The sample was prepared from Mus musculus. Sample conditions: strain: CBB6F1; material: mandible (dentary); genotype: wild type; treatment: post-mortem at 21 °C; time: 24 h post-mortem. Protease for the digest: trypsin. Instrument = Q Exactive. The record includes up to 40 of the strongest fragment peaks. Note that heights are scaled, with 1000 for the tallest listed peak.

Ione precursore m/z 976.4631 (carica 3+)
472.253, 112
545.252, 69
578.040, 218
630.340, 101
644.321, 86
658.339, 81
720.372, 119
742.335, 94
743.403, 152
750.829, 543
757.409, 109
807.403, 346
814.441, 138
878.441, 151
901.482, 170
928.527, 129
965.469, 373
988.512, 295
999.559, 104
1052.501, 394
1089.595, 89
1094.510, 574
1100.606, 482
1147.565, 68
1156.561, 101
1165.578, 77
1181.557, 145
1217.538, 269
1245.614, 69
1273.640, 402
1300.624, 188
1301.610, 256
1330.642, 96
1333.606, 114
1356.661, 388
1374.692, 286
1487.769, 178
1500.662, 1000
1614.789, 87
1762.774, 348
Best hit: VYPWTQRYFDSFGDLSSASAIM(+15.99)GNAK [90%]
Mods: oxidation on M22; Theoretical neutral mass: 2926.3596 Da; Precursor error: +2.7 ppm; Explained intensity: 30%; Bond coverage: 6 of 25; Measured neutral mass: 2926.367 Da
Annotation:
m/z 472.253: y5-CH4SO
m/z 720.372: y7
m/z 743.403: y8-CH4SO
m/z 807.403: y8
m/z 814.441: y9-CH4SO
m/z 878.441: y9
m/z 965.469: y10
m/z 1052.501: y11
m/z 1147.565: y12-H2O
m/z 1165.578: y12
m/z 1273.640: y14-CH4SO
m/z 1762.774: b14